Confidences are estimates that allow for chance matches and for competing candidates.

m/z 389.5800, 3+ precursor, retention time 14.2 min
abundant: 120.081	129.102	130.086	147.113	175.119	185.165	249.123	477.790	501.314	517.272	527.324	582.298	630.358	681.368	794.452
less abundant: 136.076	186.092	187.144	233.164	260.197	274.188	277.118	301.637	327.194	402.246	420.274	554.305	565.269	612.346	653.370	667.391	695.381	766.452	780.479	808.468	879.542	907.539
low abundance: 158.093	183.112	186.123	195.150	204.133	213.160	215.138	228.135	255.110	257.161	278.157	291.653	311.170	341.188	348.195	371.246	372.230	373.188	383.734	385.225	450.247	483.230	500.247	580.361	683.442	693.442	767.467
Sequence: IVDRPNVLIK
How sure: 0.99
Formula: C53H95N15O14; Precursor error: -0.1 ppm; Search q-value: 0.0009; Precursor neutral mass: 1165.718 Da
Annotated peaks:
147.11	y1
260.20	y2
187.14	y3++
683.44	y6
420.27	y7++
477.79	y8++
527.32	y9++
213.16	b2
695.38	b6
348.20	b6++
794.45	b7
907.54	b8
129.10	y1-H2O
130.09	y1-NH3
195.15	b2-H2O
185.17	a2
667.39	a6
766.45	a7
879.54	a8
311.17	int PNV
483.23	int DRPN

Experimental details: enzyme=trypsin. The fragmentation method was HCD, and the measurements were made on Q Exactive HF.